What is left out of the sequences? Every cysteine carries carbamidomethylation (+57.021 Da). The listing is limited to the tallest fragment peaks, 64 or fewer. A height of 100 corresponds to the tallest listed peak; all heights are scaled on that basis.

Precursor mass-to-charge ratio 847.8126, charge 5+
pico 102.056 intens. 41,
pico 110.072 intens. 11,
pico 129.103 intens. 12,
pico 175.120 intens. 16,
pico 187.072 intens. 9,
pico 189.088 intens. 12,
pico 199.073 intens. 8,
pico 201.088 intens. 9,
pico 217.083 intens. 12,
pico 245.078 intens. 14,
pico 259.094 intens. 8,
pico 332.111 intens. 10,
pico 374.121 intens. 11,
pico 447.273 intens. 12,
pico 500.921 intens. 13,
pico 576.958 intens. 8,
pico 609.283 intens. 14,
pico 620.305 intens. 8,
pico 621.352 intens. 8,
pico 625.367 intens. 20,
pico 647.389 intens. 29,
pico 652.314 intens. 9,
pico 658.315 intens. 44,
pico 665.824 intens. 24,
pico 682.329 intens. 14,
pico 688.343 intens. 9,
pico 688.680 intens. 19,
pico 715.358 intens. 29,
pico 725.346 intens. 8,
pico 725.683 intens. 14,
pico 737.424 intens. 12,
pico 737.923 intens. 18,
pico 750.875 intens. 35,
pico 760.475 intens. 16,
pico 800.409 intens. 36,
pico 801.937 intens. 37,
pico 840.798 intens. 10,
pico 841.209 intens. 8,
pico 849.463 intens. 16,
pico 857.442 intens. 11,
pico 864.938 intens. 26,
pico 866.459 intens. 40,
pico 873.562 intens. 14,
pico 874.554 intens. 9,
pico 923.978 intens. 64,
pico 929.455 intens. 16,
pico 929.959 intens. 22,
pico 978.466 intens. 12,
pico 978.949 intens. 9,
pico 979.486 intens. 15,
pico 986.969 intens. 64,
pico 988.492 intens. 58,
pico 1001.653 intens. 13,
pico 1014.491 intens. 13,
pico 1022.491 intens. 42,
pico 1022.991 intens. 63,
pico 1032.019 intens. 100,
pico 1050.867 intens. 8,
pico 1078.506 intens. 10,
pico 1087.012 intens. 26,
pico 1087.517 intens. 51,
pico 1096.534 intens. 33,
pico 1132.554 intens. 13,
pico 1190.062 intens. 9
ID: CGSGPVHISGQHLVAVEEDAESEDEEEEDVKLLSISGKR
Estimated confidence: 99%
Alternative assignments: none in contention
PTMs: only the fixed ones
Calculated mass: 4233.9972 Da
Precursor mass error: +6.9 ppm
Cleavages seen: 21 of 38
Protein match: Nucleophosmin (NPM1, P06748)
Observed mass: 4234.027 Da
Fragment assignments: 102.056: imm E; 110.072: imm H; 175.120: y1; 187.072: int. DA; 189.088: int. ES-CO; 199.073: int. ES-H2O; 201.088: int. AE; 217.083: int. ES; 245.078: int. ED; 259.094: int. EE; 332.111: int. SED; 374.121: int. EED; 447.273: y4; 500.921: b15^3+; 576.958: b17^3+; 609.283: b12^2+; 647.389: y6; 658.315: b19^3+; 665.824: b13^2+; 688.343: y18^3+; 688.680: y18^3+ M+1; 715.358: b14^2+; 737.424: y13^2+; 737.923: y13^2+ M+1; 750.875: b15^2+; 760.475: y7; 800.409: b16^2+; 801.937: y14^2+; 864.938: b17^2+; 866.459: y15^2+; 873.562: y8; 923.978: y16^2+; 929.455: b18^2+; 929.959: b18^2+ M+1; 978.466: b19-NH3^2+; 979.486: y17-H2O^2+; 986.969: b19^2+; 988.492: y17^2+; 1001.653: y9; 1022.491: b20^2+; 1022.991: b20^2+ M+1; 1032.019: y18^2+; 1078.506: b21-NH3^2+; 1087.012: b21^2+; 1087.517: b21^2+ M+1; 1096.534: y19^2+

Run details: The sample is from Homo sapiens. Sample conditions: extract: whole proteome; method: triplex SILAC (light/medium/heavy), basic reversed-phase fractionation, Q Exactive; silac mix: light DMSO, medium lenalidomide 1 uM, heavy lenalidomide 10 uM; fraction: 23. Digestion protease: trypsin. Peptide fragmentation: HCD.